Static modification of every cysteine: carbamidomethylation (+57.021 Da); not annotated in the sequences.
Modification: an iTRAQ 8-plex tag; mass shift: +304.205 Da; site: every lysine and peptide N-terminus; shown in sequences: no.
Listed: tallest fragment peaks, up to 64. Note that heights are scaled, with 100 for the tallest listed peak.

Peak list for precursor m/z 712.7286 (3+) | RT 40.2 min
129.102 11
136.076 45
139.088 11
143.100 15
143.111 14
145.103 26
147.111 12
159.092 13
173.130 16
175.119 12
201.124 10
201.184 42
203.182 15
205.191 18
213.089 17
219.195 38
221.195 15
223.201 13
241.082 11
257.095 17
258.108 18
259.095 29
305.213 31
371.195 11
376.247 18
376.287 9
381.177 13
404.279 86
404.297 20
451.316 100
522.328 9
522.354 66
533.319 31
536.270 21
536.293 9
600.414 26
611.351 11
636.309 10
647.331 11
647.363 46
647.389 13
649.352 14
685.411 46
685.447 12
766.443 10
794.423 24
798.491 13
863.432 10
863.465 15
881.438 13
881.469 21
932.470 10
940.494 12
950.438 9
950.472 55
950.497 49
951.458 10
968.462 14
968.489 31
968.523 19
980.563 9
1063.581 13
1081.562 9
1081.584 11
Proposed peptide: VENFSSIQELYAK, 99%
Mods: only the fixed ones | Formula: C83[13C]14H154N22[15N]2O29 | Monoisotopic mass: 2135.1724 Da | Precursor mass error: -3.9 ppm | Protein's organism: Felis catus | Neutral mass: 2135.164 Da
Peak annotations:
451.316	y1
404.279	b1
522.354	y2
950.497	b6-H2O
647.363	b3
685.411	y3
136.076	immonium Y
305.213	tag ion
533.319	b2
968.489	b6
794.423	b4
881.469	b5
258.108	internal QE
173.130	internal SI-CO
863.465	b5-H2O
1063.581	b7-H2O
798.491	y4
940.494	a6
1081.584	b7
951.458	b6-NH3
201.124	internal SI
376.287	a1

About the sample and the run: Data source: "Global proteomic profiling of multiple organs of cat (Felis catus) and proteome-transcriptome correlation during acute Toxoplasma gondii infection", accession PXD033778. The sample under study is from Felis catus. Sample conditions: time: 7 days post-infection. Proteolytic enzyme: trypsin. Data acquired on TripleTOF 5600.